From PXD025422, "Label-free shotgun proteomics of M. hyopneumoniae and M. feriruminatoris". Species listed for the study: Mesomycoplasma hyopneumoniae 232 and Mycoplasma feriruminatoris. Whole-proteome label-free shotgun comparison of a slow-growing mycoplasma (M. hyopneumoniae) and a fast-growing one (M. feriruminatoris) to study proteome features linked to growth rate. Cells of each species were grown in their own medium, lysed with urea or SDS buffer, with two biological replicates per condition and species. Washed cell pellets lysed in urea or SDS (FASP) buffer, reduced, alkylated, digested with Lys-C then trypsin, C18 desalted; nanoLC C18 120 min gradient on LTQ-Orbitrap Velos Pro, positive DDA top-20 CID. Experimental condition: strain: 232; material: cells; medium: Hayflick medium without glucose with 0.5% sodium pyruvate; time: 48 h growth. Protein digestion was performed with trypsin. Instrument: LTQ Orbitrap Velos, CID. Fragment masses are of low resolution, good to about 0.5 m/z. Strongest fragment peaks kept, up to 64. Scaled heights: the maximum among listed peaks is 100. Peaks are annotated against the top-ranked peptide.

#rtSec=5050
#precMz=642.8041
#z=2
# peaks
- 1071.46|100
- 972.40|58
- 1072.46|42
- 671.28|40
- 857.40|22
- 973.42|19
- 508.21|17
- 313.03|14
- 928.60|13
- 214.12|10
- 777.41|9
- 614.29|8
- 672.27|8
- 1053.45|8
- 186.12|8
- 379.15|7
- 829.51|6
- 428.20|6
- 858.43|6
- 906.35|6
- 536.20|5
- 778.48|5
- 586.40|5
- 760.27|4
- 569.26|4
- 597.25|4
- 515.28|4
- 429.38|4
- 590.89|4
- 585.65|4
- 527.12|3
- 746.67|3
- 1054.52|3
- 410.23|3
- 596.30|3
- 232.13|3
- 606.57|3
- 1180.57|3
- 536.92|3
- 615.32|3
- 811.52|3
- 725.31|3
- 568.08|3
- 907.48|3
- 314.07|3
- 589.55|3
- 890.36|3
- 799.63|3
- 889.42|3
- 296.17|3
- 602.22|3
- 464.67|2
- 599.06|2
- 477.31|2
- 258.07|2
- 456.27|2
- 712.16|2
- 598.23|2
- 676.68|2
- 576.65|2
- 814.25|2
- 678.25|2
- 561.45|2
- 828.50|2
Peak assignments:
- y2 +GR, 232.13
- y3 +F, 379.15
- y4 +E, 508.21
- y5 +Y, 671.28
- y6 +W, 857.40
- y7 +D, 972.40
- y8 +V, 1071.46
- y8^2+, 536.20
- b2 +NV, 214.12
- b3 +V, 313.03
- b4 +D, 428.20
- b5 +W, 614.29
- b6 +Y, 777.41
- b7 +E, 906.35
- b3-NH3, 296.17
- b4-H2O, 410.23
- b5-H2O, 596.30
- b5-NH3, 597.25
- b6-NH3, 760.27
- b7-NH3, 889.42
- a2, 186.12
- b5 isotope, 615.32
- y5 isotope, 672.27
- b6 isotope, 778.48
- y6 isotope, 858.43
- b7 isotope, 907.48
- y7 isotope, 973.42
- y8 isotope, 1072.46
Top hit: NVVDWYEFGR
Posterior probability: 99%
Formula: C60H81N15O17
Calculated monoisotopic mass: 1283.5935 Da
Cleavages seen: 7 of 9
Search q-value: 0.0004
Protein's organism: Mesomycoplasma hyopneumoniae
Residues the ladder does not order: N1-V2, G9-R10